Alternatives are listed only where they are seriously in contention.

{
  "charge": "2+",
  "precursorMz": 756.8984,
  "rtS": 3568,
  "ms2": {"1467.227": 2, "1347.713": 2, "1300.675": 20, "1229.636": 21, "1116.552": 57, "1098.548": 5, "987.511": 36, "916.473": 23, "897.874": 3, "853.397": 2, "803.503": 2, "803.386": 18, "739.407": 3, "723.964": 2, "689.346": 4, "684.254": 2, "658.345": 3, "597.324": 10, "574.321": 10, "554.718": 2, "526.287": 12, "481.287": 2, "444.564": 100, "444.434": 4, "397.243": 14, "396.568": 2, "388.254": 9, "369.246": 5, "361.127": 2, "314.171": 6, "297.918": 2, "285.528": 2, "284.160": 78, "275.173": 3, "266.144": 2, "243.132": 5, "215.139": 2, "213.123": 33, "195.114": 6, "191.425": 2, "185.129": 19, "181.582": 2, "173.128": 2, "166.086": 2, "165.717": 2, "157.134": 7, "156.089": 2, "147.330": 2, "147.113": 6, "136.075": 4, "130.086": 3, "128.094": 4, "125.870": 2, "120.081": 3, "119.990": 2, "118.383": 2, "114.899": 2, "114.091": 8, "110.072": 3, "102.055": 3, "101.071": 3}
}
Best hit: (+42.01)-VAAIEALNDGELQK - confident, 99%
Monoisotopic mass: 1511.7831 Da; Matched intensity: 69%; Backbone bonds with an ion: 11 of 13; Order not fixed by the main ion series: V1-A2, G10-E11
Peak assignments:
immonium Q	101.071
immonium E	102.055
a1	114.091
y1-NH3	130.086
y1	147.113
a2	185.129
b2-H2O	195.114
b2	213.123
int(IE-CO)	215.139
int(IE)	243.132
y2	275.173
b3	284.160
int(AIE)	314.171
y3	388.254
b4	397.243
b5	526.287
y5	574.321
b6	597.324
y6	689.346
y7	803.386
y8	916.473
y9	987.511
y10-H2O	1098.548
y10	1116.552
y11	1229.636
y12	1300.675

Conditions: The sample derives from Homo sapiens. Cleaved with trypsin. Spectra were acquired by HCD fragmentation.